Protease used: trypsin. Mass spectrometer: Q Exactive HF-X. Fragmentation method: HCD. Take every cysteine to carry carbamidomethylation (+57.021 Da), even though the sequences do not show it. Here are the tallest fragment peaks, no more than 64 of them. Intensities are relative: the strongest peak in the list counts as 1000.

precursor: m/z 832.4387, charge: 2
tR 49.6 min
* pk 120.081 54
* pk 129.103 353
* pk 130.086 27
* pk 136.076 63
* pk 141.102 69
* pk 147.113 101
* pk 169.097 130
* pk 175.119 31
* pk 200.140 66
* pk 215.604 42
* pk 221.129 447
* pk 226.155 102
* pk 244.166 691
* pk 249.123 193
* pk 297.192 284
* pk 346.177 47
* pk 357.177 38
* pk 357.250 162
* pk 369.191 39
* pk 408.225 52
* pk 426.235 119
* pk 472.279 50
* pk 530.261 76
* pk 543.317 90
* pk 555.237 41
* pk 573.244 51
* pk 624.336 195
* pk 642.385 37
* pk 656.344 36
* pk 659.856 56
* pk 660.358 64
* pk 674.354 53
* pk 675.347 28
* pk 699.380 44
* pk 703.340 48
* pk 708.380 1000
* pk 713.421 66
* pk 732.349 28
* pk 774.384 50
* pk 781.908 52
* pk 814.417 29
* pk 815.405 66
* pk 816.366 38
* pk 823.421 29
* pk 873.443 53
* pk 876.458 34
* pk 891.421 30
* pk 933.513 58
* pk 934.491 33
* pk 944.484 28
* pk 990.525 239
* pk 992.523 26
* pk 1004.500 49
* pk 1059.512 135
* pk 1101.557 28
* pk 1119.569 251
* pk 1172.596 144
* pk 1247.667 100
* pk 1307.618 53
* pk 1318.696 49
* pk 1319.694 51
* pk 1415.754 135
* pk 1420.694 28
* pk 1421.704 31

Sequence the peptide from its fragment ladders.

The 2+ precursor at m/z 832.4387 corresponds to a neutral mass of 1662.863 Da.

y series, read from the C-terminus, starting from water plus a proton (19.018):
y1 147.113: +128.095 = K
y2 244.166: +97.053 = P
y3 357.250: +113.084 = L/I
y4 472.279: +115.029 = D
y5 543.317: +71.038 = A
y6 642.385: +99.068 = V
y7 713.421: +71.036 = A
y9 933.513: +220.092 = possibly G + Y
y10 990.525: +57.012 = G
y11 1119.569: +129.044 = E
y12 1247.667: +128.098 = K
y13 1318.696: +71.029 = A
y14 1415.754: +97.058 = P
Whole peptide (MH+) minus the last y ion: 248.12 = possibly F + T

Reading the b ions from the N-terminus, with a proton (1.007) as the start:
b2 249.123: +248.116 = possibly F + T
b3 346.177: +97.054 = P
b 674.354: +328.177 = a stretch of undetermined residues
b 1307.618: +633.264 = a stretch of undetermined residues
How far from the last b ion to MH+ minus water? 338.24 = a stretch of undetermined residues

What the steps support is (248.116 Da)PAKEG(220.092 Da)AVADLPK; they leave the rest open. L stands for leucine or isoleucine, which have the same mass.

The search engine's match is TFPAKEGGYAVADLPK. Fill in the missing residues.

TF accounts for the 248.116 gap (calc. 248.116).
GY accounts for the 220.092 gap (calc. 220.085).
Total: 1662.862 Da calculated, 1662.863 Da from the precursor.

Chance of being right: 99%
Fragment assignments: y1 (147.113); y2 (244.166); y3 (357.250); y4 (472.279); y5 (543.317); y6 (642.385); y7 (713.421); y9 (933.513); y10 (990.525); y11 (1119.569); y12 (1247.667); y12 2+ (624.336); y13 (1318.696); y13 2+ (659.856); y14 (1415.754); y14 2+ (708.380); y15 2+ (781.908); b2 (249.123); b3 (346.177); b6 (674.354); b13 (1307.618); y1-H2O (129.103); y1-NH3 (130.086); y2-H2O (226.155); y11-H2O (1101.557); y14-H2O 2+ (699.380); b6-H2O (656.344); a2 (221.129); int(PA-CO) (141.102); int(PA) (169.097); int(AK) (200.140); int(PAK) (297.192); int(AVAD) (357.177); int(PAKE) (426.235); F immonium (120.081); Y immonium (136.076); y13 2+ isotope (660.358); y13 isotope (1319.694)